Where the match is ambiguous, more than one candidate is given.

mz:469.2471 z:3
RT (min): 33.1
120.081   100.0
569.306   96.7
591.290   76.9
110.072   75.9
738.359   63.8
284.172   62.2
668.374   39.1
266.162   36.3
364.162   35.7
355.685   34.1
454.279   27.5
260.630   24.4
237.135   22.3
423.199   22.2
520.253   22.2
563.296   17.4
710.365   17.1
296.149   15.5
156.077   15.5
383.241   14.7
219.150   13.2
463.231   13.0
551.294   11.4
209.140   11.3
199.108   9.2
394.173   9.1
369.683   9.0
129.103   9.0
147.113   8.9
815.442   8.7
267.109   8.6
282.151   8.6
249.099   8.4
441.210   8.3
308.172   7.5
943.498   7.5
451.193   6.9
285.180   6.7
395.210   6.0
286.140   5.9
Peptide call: PEHVGAFVDAVHK
Confidence: 99%
Other possibilities: -
Chemical formula: C64H96N18O18
Error: +3.2 ppm
Matched intensity: 89%
From protein: Uroporphyrinogen decarboxylase (UROD, P06132)
Location: 347-359
Organism: Homo sapiens
Observed mass: 1404.719 Da
Order taken from the database: P1-H3
Explained peaks: 110.072 (immonium H), 120.081 (immonium F), 129.103 (y1-H2O), 147.113 (y1), 199.108 (a2), 209.140 (int HV-CO), 237.135 (int HV), 249.099 (int EH-H2O), 260.630 (b5²⁺), 266.162 (y2-H2O), 267.109 (int EH), 284.172 (y2), 286.140 (int VDA), 296.149 (b6²⁺), 308.172 (int AVH), 364.162 (b3), 369.683 (b7²⁺), 383.241 (y3), 423.199 (int EHVG), 454.279 (y4), 463.231 (b4), 520.253 (b5), 551.294 (y5-H2O), 563.296 (a6), 569.306 (y5), 591.290 (b6), 668.374 (y6), 710.365 (a7), 738.359 (b7), 815.442 (y7), 943.498 (y9)

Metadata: Taxon: Homo sapiens. These are HCD spectra.